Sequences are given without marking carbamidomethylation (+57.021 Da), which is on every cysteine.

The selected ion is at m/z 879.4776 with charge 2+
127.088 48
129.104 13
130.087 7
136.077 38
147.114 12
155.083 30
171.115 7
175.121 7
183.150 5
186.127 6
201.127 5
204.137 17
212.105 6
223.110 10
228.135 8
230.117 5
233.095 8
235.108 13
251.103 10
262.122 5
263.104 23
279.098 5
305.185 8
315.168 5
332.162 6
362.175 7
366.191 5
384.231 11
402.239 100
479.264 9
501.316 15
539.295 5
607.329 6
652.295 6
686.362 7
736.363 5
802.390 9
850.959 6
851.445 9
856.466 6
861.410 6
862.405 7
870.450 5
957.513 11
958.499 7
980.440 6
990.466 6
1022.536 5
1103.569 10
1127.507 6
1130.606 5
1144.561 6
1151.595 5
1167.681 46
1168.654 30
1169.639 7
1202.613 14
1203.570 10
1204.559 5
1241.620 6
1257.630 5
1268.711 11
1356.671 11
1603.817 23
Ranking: {"GPPGGLQEFNFIVPTGK": "99%"}
Modified residues: none
Molecular formula: C82H124N20O23
Calculated mass: 1756.9148 Da
Matched intensity: 50%
Bonds covered: 11 of 16
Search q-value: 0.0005
Protein match: Far upstream element-binding protein 1 (FUBP1, Q96AE4)
Protein's organism: Homo sapiens
Peak assignments:
127.088 48 a2
129.104 13 y1-H2O
130.087 7 y1-NH3
136.077 38 n/a
147.114 12 y1
155.083 30 b2
171.115 7 internal GL
175.121 7 n/a
183.150 5 n/a
186.127 6 y2-H2O
201.127 5 n/a
204.137 17 y2
212.105 6 internal PGG
223.110 10 n/a
228.135 8 internal GGL
230.117 5 n/a
233.095 8 n/a
235.108 13 n/a
251.103 10 n/a
262.122 5 internal FN
263.104 23 n/a
279.098 5 n/a
305.185 8 y3
315.168 5 n/a
332.162 6 n/a
362.175 7 n/a
366.191 5 n/a
384.231 11 y4-H2O
402.239 100 y4
479.264 9 b6
501.316 15 y5
539.295 5 n/a
607.329 6 b7
652.295 6 n/a
686.362 7 n/a
736.363 5 b8
802.390 9 n/a
850.959 6 y16++
851.445 9 n/a
856.466 6 n/a
861.410 6 n/a
862.405 7 n/a
870.450 5 parent-H2O++
957.513 11 n/a
958.499 7 n/a
980.440 6 b10-NH3
990.466 6 n/a
1022.536 5 n/a
1103.569 10 n/a
1127.507 6 b11-NH3
1130.606 5 n/a
1144.561 6 b11
1151.595 5 y10
1167.681 46 n/a
1168.654 30 n/a
1169.639 7 n/a
1202.613 14 n/a
1203.570 10 n/a
1204.559 5 n/a
1241.620 6 n/a
1257.630 5 b12
1268.711 11 n/a
1356.671 11 b13
1603.817 23 y15

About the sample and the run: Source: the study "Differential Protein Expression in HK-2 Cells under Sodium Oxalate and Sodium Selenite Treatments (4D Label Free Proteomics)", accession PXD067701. The sample was sourced from Homo sapiens. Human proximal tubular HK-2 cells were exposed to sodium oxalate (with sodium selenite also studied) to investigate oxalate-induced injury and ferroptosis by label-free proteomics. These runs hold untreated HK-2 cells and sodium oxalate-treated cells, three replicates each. Experimental condition: strain: HK-2; material: cells. Digestion was done with trypsin. Fragmentation was carried out by HCD, with Q Exactive as the instrument.